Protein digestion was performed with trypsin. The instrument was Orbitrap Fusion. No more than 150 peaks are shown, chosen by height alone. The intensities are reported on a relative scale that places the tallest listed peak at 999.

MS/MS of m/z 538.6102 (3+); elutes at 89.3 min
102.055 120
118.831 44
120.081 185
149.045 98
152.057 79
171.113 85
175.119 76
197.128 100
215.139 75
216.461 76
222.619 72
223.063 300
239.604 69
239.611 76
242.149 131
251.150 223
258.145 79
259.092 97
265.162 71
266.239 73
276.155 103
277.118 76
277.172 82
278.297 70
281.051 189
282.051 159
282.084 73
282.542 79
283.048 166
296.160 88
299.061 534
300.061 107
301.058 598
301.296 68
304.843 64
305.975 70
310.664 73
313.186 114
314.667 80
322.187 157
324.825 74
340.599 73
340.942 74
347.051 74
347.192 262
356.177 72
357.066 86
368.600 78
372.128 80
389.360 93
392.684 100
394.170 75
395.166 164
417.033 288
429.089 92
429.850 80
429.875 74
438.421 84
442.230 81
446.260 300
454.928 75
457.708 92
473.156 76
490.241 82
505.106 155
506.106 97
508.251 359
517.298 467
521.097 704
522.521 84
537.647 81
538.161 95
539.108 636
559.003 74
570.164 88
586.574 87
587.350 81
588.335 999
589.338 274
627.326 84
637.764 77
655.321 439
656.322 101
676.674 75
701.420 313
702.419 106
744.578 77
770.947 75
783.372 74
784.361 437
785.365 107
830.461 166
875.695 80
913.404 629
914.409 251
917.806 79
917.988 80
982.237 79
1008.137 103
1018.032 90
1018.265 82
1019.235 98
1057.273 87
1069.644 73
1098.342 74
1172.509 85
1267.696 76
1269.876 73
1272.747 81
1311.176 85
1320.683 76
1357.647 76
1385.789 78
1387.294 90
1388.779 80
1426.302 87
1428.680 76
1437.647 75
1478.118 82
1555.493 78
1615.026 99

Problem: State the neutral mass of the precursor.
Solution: 1612.809 Da, i.e. (m/z − 1.00728) × 3.

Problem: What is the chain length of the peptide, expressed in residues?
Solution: A total of 15 residues.

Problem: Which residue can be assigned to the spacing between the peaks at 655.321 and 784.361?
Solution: Measured gap 129.040 versus residue mass 129.043: a match to glutamate (E).

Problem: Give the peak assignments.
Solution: y2 at 276.155; y3 at 347.192; y4 at 446.260; y5 at 517.298; y6 at 588.335; y7 at 701.420; y8 at 830.461; b2 at 251.150; b3 at 322.187; b5 at 508.251; b6 at 655.321; b7 at 784.361; b7²⁺ at 392.684; b8 at 913.404; y2-H2O at 258.145; b5-H2O at 490.241; a6 at 627.326; internal-AAV at 242.149; internal-AAVA at 313.186; internal-HAAD at 395.166; immonium E at 102.055; immonium F at 120.081; y6 isotope at 589.338; b6 isotope at 656.322; y7 isotope at 702.419; b7 isotope at 785.365; b8 isotope at 914.409

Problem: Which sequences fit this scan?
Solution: LHAADFEEIAAVAEK
Confidence: very high
Runners-up: none found